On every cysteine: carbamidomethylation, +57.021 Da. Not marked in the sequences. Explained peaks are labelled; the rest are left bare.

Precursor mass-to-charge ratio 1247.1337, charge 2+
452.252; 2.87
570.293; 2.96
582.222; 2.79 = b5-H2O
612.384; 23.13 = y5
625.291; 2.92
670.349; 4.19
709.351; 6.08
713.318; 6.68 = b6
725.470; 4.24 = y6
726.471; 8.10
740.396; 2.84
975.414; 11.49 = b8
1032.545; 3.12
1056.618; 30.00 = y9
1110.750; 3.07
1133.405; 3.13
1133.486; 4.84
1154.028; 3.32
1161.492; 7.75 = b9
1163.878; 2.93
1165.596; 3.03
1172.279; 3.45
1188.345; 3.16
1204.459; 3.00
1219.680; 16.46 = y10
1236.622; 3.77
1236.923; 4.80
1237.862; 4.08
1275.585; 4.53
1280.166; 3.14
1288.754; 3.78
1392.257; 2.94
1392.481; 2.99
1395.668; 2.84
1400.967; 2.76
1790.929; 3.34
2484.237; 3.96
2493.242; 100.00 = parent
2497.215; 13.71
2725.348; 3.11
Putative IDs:
* TSYTM(ox)LFDWIYPAYLPVLQR (0.90)
Modifications: oxidation on M5
Chemical formula: C120H173N25O31S
Theoretical neutral mass: 2492.2450 Da
Precursor mass error: +3.1 ppm
Bond coverage: 7 of 19
Precursor neutral mass: 2492.253 Da

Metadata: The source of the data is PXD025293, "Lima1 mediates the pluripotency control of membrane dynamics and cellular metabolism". The specimen is from Mus musculus. Sample conditions: treatment: proximity-dependent biotinylation of Lima1 interactors; extract: anti-biotin antibody enrichment of biotinylated peptides. Proteolytic enzyme: trypsin. The experiment used timsTOF Pro as its mass spectrometer. Where isotope peaks gave a fragment's charge, it was converted to its singly charged m/z.